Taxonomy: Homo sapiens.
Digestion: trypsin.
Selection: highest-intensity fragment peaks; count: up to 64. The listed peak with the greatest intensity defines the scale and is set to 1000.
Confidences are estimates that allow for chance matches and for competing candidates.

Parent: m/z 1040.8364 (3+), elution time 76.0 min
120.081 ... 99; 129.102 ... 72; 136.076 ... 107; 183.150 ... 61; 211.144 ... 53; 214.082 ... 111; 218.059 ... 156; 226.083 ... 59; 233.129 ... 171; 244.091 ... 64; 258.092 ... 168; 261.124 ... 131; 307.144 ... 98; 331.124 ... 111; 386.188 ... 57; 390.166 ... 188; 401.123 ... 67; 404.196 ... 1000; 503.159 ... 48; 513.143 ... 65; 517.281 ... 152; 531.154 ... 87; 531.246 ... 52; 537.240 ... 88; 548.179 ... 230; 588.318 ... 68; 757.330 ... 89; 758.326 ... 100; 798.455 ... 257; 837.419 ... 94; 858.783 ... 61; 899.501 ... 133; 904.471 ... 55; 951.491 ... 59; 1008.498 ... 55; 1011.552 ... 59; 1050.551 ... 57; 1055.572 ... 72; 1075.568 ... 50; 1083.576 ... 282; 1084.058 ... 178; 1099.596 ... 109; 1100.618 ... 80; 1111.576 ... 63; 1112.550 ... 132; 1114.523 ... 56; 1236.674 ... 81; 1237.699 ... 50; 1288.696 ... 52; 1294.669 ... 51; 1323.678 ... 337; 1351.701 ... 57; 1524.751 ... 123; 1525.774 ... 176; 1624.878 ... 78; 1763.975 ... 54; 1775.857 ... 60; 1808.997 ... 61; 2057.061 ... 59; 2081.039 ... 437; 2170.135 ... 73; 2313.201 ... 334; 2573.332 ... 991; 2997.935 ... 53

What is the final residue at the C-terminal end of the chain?
K (lysine).

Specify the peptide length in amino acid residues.
Residues: 28.

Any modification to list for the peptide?
Yes. What should be reported: carbamidomethylation on C2, carbamidomethylation on C16 and carbamidomethylation on C27.

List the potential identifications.
GC[+57.0215]SNEPYFGSLTALVC[+57.0215]QHSITPLALPC[+57.0215]K (prob. 0.99)

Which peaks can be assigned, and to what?
| m/z | ion |
|---|---|
| 120.081 | imm F |
| 129.102 | y1-H2O+ |
| 136.076 | imm Y |
| 183.150 | int. PL-CO |
| 211.144 | int. PL |
| 218.059 | b2+ |
| 226.083 | int. NE-H2O |
| 233.129 | int. PY-CO |
| 244.091 | int. NE |
| 258.092 | int. PC[+57.0215] |
| 261.124 | int. PY |
| 307.144 | y2+ |
| 331.124 | int. SNE |
| 386.188 | y3-H2O+ |
| 390.166 | int. EPY |
| 401.123 | b4-H2O+ |
| 404.196 | y3+ |
| 517.281 | y4+ |
| 531.154 | b5-NH3+ |
| 548.179 | b5+ |
| 588.318 | y5+ |
| 798.455 | y7+ |
| 899.501 | y8+ |
| 904.471 | y16++ |
| 1011.552 | y18++ |
| 1083.576 | y20++ |
| 1236.674 | y11+ |
| 1351.701 | y24++ |
| 1524.751 | y13+ |
| 2313.201 | y21+ |
| 2573.332 | y23+ |

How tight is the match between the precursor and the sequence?
The error is -0.2 ppm relative to the theoretical m/z of 1040.8366.

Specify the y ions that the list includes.
y2, y3, y4, y5, y7, y8, y11, y13, y16, y18, y20, y21, y23 and y24.